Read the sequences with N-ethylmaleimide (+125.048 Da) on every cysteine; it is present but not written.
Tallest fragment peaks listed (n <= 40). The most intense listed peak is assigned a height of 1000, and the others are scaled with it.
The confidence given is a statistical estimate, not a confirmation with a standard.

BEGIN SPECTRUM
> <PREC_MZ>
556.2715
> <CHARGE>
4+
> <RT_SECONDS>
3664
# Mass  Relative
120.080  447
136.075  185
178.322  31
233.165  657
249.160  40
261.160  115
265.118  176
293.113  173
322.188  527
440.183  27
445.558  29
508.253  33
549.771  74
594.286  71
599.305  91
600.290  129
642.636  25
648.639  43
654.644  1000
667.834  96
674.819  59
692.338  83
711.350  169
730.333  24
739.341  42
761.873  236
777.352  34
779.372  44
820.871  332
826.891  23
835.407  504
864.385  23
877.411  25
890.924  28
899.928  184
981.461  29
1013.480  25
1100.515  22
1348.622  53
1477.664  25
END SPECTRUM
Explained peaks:
ion	m/z
y2 +FR	322.188
y7	779.372
y9++ +YR	549.771
y10++ +V	599.305
y11++ +H	667.834
y11+++	445.558
y12++ +S	711.350
y13++ +T	761.873
y13+++	508.253
y14++ +F	835.407
y15++ +E	899.928
y15+++	600.290
y16++ +Y	981.461
y16+++	654.644
y17+++ +I	692.338
b2 +FI	261.160
y14-NH3++	826.891
y15-H2O++	890.924
a2	233.165
YE-CO internal	265.118
YE internal	293.113
YEF internal	440.183
imm. F	120.080
imm. Y	136.075
Leading candidate: FIYEFTSHVYRPGTSDFR [very strong]
Elemental formula: C104H144N26O29
Error: -1.1 ppm
Backbone bonds with an ion: 11 of 17
Order not shown by the fragments: Y10-R11, P12-D16, F17-R18

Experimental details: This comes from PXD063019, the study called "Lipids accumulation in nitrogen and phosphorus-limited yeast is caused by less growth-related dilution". The study covers Yarrowia lipolytica and Rhodotorula toruloides. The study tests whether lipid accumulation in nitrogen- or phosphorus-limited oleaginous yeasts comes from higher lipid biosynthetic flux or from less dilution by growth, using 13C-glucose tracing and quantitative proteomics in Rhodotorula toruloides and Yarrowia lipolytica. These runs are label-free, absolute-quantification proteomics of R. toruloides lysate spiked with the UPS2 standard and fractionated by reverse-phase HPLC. Experimental condition: strain: IFO0880; material: cells; method: label-free data-dependent acquisition, Orbitrap Fusion Lumos. The sample was digested using trypsin. Fragmentation by HCD.